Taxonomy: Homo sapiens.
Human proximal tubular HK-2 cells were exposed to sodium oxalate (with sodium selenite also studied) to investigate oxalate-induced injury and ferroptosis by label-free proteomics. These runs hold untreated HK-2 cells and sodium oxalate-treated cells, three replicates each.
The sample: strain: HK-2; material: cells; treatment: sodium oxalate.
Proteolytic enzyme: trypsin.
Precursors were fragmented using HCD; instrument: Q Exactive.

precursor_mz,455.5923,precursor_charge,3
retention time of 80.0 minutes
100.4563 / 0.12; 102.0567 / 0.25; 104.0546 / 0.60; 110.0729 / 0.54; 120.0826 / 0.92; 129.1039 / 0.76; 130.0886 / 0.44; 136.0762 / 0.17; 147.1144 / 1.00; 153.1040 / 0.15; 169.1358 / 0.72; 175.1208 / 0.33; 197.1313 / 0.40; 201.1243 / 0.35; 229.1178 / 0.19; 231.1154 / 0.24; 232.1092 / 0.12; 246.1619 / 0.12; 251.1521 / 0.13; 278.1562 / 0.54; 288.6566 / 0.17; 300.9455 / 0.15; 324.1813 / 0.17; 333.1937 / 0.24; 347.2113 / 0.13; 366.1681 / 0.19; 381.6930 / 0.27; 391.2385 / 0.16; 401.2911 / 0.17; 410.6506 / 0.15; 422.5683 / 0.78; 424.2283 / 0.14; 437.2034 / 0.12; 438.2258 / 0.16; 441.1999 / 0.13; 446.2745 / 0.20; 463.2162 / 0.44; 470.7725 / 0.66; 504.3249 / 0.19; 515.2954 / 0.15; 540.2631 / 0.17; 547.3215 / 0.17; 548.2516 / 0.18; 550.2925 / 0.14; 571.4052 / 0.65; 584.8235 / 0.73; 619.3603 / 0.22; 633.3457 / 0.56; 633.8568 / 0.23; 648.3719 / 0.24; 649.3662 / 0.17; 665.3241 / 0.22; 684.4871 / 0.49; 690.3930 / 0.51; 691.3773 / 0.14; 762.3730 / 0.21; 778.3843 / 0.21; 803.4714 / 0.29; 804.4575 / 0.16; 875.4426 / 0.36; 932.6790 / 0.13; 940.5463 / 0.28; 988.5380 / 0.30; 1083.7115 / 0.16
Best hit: VPPMHLADILMK (confidence 99%)
Elemental formula: C62H105N15O15S2 | Theoretical neutral mass: 1363.7356 Da | Precursor mass error: +14.2 ppm | Bond coverage: 10 of 11 | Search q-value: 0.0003 | From protein: Protein RRP5 homolog (PDCD11, Q14690) | Position in protein: 480-491 | Organism: Homo sapiens | Precursor neutral mass: 1363.755 Da | Stretches of unproven order: P3-M4
Identified fragments:
| m/z | ion |
|---|---|
| 147.1144 | y1 |
| 278.1562 | y2 |
| 391.2385 | y3 |
| 504.3249 | y4 |
| 619.3603 | y5 |
| 690.3930 | y6 |
| 803.4714 | y7 |
| 940.5463 | y8 |
| 470.7725 | y8^2 |
| 584.8235 | y10^2 |
| 633.3457 | y11^2 |
| 422.5683 | y11^3 |
| 197.1313 | b2 |
| 129.1039 | y1-18 |
| 130.0886 | y1-17 |
| 169.1358 | a2 |
| 463.2162 | internal PPMH |
| 104.0546 | imm M |
| 110.0729 | imm H |